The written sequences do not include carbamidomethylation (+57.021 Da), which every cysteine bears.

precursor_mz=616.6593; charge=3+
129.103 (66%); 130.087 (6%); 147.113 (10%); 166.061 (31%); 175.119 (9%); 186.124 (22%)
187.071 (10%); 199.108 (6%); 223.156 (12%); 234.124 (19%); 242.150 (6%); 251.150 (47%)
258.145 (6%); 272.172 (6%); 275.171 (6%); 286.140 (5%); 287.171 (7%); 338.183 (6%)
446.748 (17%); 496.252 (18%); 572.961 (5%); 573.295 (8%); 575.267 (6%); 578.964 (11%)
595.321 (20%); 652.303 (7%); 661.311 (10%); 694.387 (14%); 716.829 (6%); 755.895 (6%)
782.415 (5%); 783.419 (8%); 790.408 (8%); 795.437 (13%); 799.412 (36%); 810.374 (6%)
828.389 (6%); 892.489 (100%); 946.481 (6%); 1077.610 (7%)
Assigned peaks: 175.119 y_1 | 496.252 y_4 | 595.321 y_5 | 694.387 y_6 | 795.437 y_7 | 892.489 y_8 | 446.748 y_8^2 | 1077.610 y_10 | 755.895 y_15^2 | 799.412 y_16^2 | 578.964 y_17^3 | 251.150 b_2 | 338.183 b_3 | 828.389 b_9 | 790.408 y_16-H2O^2 | 652.303 b_7-H2O | 810.374 b_9-H2O | 223.156 a_2 | 186.124 int GK | 199.108 int PT | 287.171 int TGK
Proposed peptides:
#1 IHSSSGTTGKPTVVGYTR: 99%
Molecular formula: C79H130N24O27; Theoretical neutral mass: 1846.9537 Da; Error: +1.3 ppm; Share of listed intensity explained: 63%; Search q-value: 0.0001; Precursor neutral mass: 1846.956 Da; Stretches of unproven order: S4-T8, G15-T17

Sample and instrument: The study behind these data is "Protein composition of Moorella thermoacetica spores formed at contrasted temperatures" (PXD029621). Sampled organism(s): Moorella thermoacetica ATCC 39073. Proteins were cut into peptides with trypsin. Fragment spectra were generated by HCD and measured on Exactive Plus.